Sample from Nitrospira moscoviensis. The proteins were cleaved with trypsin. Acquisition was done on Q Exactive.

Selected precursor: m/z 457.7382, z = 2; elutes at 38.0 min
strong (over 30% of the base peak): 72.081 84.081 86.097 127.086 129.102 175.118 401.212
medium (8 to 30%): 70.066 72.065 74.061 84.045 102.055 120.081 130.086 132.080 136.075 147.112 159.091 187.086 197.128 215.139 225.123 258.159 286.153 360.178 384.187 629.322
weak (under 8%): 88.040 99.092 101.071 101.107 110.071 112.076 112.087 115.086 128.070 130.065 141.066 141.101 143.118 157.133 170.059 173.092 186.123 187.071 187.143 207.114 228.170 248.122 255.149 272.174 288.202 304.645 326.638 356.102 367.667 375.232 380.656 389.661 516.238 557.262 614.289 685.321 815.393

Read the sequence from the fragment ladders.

Precursor: m/z 457.7382; charge: 2+; neutral mass: 913.462 Da.

y ions: C-terminus first, starting mass water plus a proton (19.018):
y1 175.118: +156.100 = R
y3 401.212: +226.094 = a gap, perhaps E + P
y4 516.238: +115.026 = D
y5 629.322: +113.084 = L/I
y6 815.393: +186.071 = W
From the last y ion to the intact peptide (MH+): 99.08 = V

What the steps support is VWLD[226.094 Da]R; they leave the rest open. Each L may be isoleucine.

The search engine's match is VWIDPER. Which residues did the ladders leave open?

Gap 226.094 -> PE (226.095)
The peptide's calculated mass is 913.466 Da.

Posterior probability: 0.98
Annotated peaks:
175.118  y(1) +R
401.212  y(3) +PE
516.238  y(4) +D
629.322  y(5) +I
815.393  y(6) +W
286.153  b(2) +VW
384.187  y(3)-NH3
258.159  a(2)
70.066  immonium P
72.081  immonium V
84.045  immonium E-H2O
86.097  immonium L/I
88.040  immonium D
102.055  immonium E
112.087  immonium R-NH3
159.091  immonium W